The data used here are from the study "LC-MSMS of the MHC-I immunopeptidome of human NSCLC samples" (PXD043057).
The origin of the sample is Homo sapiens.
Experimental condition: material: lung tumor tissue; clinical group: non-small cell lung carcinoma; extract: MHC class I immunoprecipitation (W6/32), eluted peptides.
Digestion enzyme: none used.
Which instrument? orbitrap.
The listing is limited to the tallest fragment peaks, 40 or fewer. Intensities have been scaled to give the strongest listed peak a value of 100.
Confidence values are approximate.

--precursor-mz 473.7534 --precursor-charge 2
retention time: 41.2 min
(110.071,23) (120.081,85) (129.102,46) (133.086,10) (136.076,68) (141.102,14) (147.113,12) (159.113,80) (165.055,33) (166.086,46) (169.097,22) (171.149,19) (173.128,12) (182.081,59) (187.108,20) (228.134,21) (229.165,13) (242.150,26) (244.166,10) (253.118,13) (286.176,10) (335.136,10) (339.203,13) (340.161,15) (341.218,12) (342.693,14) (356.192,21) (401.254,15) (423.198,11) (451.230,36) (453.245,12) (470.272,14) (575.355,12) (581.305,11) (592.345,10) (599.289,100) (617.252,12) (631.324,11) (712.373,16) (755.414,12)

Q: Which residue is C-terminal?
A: It is tyrosine (Y).

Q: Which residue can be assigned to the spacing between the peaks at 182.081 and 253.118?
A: The spacing of 71.037 matches alanine (A), whose residue mass is 71.037.

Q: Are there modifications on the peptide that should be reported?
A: No modification to report.

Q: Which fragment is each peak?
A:
mz,ion
182.081,y1
253.118,y2
242.150,b2
356.192,b3
453.245,b4
581.305,b5
339.203,int PQL
340.161,int QNP
136.076,Imm-Y

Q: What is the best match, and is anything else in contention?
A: LQNPQLAY (99%)